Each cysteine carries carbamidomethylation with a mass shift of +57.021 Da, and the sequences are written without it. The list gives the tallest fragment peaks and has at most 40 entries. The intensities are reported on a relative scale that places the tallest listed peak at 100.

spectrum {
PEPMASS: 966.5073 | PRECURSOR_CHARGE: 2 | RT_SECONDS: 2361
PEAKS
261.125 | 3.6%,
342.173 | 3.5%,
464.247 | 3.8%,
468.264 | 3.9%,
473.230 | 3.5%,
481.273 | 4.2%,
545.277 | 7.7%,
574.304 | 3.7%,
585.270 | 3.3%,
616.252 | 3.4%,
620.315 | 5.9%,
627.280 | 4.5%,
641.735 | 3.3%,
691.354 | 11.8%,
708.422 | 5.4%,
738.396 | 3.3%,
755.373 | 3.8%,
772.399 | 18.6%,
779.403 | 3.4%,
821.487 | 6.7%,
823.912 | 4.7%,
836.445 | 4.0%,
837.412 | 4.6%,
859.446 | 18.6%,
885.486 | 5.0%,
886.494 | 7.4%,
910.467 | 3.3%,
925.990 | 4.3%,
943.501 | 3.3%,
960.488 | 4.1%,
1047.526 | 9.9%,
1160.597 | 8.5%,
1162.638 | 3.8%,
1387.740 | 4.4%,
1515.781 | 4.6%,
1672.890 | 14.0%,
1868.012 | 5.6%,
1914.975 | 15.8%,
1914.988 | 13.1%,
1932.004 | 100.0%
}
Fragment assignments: 261.13 b2, 481.27 b5-CH4SO, 545.28 b5, 585.27 b6-NH3, 620.32 y5, 691.35 y6, 755.37 b8-NH3, 772.40 b8, 821.49 b9-CH4SO, 836.45 y17²⁺, 859.45 y8, 885.49 b9, 960.49 y9, 1047.53 y10, 1160.60 y11, 1387.74 y14, 1515.78 y15, 1932.00 precursor
Hits:
#1 IM(+15.99)VGQGGILSTPAASNMIR | confident
Modified residues: oxidation on M2
Molecular formula: C81H142N24O26S2
Precursor error: +1.7 ppm
Share of listed intensity explained: 65%
Cleavages seen: 9 of 18
From protein: phosphoglucomutase (alpha-D-glucose-1,6-bisphosphate-dependent) (pgm, Q57FV8)
Species: Brucella abortus
Measured neutral mass: 1931.000 Da

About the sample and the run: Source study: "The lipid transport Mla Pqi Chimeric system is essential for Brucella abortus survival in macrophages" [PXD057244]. The sample derives from Brucella abortus. The sample: material: cell lysate; extract: Strep-tag affinity pull-down of MpcA (MagStrep XT beads). Protease for the digest: trypsin. Data were collected on timsTOF Pro.